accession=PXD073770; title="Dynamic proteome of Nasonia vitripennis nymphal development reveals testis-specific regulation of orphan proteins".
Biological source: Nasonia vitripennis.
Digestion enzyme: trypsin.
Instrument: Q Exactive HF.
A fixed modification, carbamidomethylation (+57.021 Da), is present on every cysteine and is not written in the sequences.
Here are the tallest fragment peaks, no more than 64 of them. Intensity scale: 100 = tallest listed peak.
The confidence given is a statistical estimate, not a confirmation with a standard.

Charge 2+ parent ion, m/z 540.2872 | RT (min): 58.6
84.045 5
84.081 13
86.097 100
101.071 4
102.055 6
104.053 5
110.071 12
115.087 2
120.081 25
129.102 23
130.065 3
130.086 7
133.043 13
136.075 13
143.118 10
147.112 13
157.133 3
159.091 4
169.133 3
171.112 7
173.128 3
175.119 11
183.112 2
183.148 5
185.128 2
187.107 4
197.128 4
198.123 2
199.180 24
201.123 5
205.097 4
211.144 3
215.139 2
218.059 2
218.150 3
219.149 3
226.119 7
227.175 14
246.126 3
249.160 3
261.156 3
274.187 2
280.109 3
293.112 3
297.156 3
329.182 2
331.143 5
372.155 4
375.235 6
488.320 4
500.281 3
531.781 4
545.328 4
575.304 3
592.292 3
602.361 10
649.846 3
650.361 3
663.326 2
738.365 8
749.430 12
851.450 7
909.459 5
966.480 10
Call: LGCFNLTVR - 0.99
Modified residues: only the fixed ones | Elemental formula: C47H78N14O13S | Monoisotopic mass: 1078.5593 Da | Explained intensity: 49% | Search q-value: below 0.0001 | Protein's organism: Nasonia vitripennis | Precursor neutral mass: 1078.560 Da
Annotated peaks:
mz,ion
175.119,y1
274.187,y2
375.235,y3
488.320,y4
602.361,y5
749.430,y6
909.459,y7
966.480,y8
171.112,b2
331.143,b3
143.118,a2
173.128,int. TV-28
183.112,int. TV-18
197.128,int. LT-18
201.123,int. TV
215.139,int. LT
218.059,int. GC
329.182,int. NLT
86.097,Imm-L/I
120.081,Imm-F
133.043,Imm-C(cam)